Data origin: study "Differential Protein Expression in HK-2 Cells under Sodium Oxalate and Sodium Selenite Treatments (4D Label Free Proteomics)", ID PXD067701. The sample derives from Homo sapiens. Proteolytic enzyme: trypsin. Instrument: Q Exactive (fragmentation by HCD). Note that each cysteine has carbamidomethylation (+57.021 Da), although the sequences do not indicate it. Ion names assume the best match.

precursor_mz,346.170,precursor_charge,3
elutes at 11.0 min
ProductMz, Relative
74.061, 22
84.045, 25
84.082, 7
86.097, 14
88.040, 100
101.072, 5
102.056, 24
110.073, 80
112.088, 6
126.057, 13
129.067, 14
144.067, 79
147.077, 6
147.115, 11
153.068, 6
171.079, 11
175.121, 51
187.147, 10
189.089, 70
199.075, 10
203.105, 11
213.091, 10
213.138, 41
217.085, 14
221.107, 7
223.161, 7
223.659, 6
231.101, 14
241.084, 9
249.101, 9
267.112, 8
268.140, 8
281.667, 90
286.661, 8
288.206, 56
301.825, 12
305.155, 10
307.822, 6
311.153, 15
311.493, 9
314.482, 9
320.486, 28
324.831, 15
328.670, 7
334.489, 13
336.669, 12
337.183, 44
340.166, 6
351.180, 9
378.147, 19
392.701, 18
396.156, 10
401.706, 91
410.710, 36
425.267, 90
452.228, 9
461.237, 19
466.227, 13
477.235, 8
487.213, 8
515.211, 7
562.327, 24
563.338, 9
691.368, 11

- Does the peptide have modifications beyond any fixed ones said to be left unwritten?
  No, none.

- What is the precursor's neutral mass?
  Subtract 1.00728 from the m/z and multiply the result by 3: 1035.488 Da.

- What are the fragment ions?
  - imm. T, 74.061
- imm. E-H2O, 84.045
- imm. L/I, 86.097
- a1, 88.040
- imm. E, 102.056
- imm. H, 110.073
- imm. R-NH3, 112.088
- y1, 175.121
- a2, 189.089
- b2-H2O, 199.075
- int(TE-CO), 203.105
- int(TE-H2O), 213.091
- y3++, 213.138
- b2, 217.085
- int(TE), 231.101
- int(EH-H2O), 249.101
- int(EH), 267.112
- y4++, 281.667
- y2, 288.206
- y5-H2O++, 337.183
- parent-H2O+++, 340.166
- int(EEH-H2O), 378.147
- int(EEH), 396.156
- y6-H2O++, 401.706
- y6++, 410.710
- y3, 425.267
- y7-H2O++, 452.228
- y7++, 461.237
- y4, 562.327
- y5, 691.368

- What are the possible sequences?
  DTEEHHLR
Conf.: 0.99